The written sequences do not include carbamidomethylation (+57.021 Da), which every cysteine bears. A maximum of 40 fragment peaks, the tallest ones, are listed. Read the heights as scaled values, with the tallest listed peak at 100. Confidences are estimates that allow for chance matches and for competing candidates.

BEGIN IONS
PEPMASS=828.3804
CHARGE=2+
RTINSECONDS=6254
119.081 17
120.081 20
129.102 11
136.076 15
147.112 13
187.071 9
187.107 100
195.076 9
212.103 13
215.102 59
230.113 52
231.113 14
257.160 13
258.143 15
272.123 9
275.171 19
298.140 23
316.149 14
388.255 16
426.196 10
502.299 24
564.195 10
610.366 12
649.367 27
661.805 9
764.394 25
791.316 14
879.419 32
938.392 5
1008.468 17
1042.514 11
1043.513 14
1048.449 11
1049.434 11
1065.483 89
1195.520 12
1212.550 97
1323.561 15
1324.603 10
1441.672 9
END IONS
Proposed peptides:
  DVTQFGEDDFNLQK - almost certain, 99%
Chemical formula: C72H106N18O27
Calculated monoisotopic mass: 1654.7475 Da
Error: -0.7 ppm
Share of listed intensity explained: 81%
Protein: Metalloendopeptidase (MEDL_64420, A0A8S3V6F3)
Protein positions: 203-216
Taxon: Mytilus edulis
Observed mass: 1654.746 Da
Order not shown by the fragments: D1-V2
Ion assignments:
- 147.112: y(1)
- 275.171: y(2)
- 388.255: y(3)
- 502.299: y(4)
- 649.367: y(5)
- 764.394: y(6)
- 879.419: y(7)
- 1008.468: y(8)
- 1065.483: y(9)
- 1212.550: y(10)
- 215.102: b(2)
- 316.149: b(3)
- 129.102: y(1)-H2O
- 257.160: y(2)-H2O
- 258.143: y(2)-NH3
- 1048.449: y(9)-NH3
- 1195.520: y(10)-NH3
- 661.805: y(11)-H2O++
- 298.140: b(3)-H2O
- 426.196: b(4)-H2O
- 187.107: a(2)
- 187.071: internal GE
- 212.103: internal TQ-H2O
- 230.113: internal TQ
- 120.081: F immonium

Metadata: Species of origin: Mytilus edulis. Recorded for this sample: material: digestive gland mitochondria; extract: phosphoprotein enrichment; treatment: normoxic control. Protease: trypsin. MS used: Q Exactive.